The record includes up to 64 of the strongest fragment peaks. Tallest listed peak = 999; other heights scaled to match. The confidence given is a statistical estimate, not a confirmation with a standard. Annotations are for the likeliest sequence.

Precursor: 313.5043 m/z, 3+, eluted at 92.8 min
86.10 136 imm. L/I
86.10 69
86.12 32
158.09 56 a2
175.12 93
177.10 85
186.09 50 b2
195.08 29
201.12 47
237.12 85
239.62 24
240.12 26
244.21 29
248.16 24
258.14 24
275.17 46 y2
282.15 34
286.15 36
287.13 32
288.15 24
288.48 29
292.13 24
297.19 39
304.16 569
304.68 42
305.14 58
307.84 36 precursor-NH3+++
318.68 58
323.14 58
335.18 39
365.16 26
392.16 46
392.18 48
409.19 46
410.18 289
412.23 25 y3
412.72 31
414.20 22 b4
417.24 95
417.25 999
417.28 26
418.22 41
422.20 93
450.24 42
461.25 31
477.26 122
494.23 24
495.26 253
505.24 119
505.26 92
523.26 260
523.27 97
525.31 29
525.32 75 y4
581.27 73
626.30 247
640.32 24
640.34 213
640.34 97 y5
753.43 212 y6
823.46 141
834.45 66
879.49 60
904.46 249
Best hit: NAIDIHQK (90%)
PTMs: none
Elemental formula: C40H67N13O13
Calculated mass: 937.4981 Da
Precursor mass error: -7.5 ppm
Protein match: Pyrroline-5-carboxylate reductase (proC, A0ABD6QWS8)
Position in protein: 58-65
Residues whose order the peaks leave open: N1-A2, Q7-K8

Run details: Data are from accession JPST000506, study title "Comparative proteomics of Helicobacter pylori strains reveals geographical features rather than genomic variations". Sample conditions: organism: Helicobacter pylori. Digested with trypsin.